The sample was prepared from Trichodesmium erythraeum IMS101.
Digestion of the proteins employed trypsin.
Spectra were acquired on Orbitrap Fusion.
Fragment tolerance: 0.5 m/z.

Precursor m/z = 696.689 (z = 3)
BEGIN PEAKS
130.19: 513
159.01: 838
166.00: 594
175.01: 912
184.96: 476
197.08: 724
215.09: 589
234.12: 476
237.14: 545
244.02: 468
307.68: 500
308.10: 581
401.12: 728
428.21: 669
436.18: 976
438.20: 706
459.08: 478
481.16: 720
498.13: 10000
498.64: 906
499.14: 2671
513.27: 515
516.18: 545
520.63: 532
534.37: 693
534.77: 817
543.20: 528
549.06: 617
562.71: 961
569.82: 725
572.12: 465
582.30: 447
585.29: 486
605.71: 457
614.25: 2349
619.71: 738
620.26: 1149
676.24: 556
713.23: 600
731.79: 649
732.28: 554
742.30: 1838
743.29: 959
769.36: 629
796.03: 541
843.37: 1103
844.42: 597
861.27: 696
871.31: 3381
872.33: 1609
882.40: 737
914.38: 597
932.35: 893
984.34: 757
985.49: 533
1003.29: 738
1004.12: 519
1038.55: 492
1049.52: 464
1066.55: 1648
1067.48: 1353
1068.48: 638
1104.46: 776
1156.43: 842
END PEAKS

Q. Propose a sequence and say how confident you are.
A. RLSAWQELTAATFDPPER (99%)

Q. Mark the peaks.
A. 159.01 Imm-W, 175.01 y1+, 401.12 y3+, 428.21 b4+, 436.18 b7++, 481.16 y4-NH3+, 498.13 y4+, 534.77 b9-NH3++ or b9-H2O++, 543.20 b9++, 614.25 b5+ or b11++, 742.30 b6+, 796.03 b14++, 843.37 a7+ or y7-H2O+, 861.27 y7+, 871.31 b7+, 872.33 b7+ iso1, 914.38 y8-H2O+, 932.35 y8+, 984.34 b8+, 985.49 b8+ iso1, 1003.29 y9+, 1004.12 y9+ iso1, 1104.46 y10+, 1156.43 b10+

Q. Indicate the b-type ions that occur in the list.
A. b4, b6, b7, b8, b9, b10 and b14.

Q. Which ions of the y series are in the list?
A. y1, y3, y4, y7, y8, y9 and y10.

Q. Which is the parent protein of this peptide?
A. OpcA protein (Tery_0685, Q118F2), residues 261 to 278.